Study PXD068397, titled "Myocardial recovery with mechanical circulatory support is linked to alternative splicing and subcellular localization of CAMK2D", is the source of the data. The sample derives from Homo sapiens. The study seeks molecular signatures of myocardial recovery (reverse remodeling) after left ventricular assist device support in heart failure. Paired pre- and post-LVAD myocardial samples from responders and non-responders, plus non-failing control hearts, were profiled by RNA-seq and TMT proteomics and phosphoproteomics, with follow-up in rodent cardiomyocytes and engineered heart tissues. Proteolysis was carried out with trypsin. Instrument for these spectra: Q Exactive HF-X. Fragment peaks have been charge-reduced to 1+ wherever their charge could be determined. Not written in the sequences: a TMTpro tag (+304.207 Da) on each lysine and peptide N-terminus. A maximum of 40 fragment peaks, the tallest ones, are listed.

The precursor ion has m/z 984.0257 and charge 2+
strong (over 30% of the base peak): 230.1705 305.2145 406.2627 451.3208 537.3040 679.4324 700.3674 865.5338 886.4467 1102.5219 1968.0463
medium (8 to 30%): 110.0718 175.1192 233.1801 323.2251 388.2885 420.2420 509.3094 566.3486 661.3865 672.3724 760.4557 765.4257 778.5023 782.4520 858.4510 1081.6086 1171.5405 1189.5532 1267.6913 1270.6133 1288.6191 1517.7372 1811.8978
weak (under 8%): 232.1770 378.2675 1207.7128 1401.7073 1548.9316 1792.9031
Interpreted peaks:
  451.3208 y_1
  566.3486 y_2
  679.4324 y_3
  778.5023 y_4
  865.5338 y_5
  1081.6086 y_7
  1267.6913 y_8
  406.2627 b_1
  537.3040 b_2
  700.3674 b_3
  886.4467 b_4
  1102.5219 b_6
  1189.5532 b_7
  1288.6191 b_8
  1401.7073 b_9
  1171.5405 b_7-H2O
  1270.6133 b_8-H2O
  378.2675 a_1
  509.3094 a_2
  672.3724 a_3
  858.4510 a_4
  305.2145 cleaved tag
Putative IDs: {"TMYWTDSVLDK": "near certain"}
Error: +0.1 ppm
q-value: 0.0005
Source protein: Nidogen-2 (NID2, Q14112)
Organism: Homo sapiens
Order taken from the database: T5-D6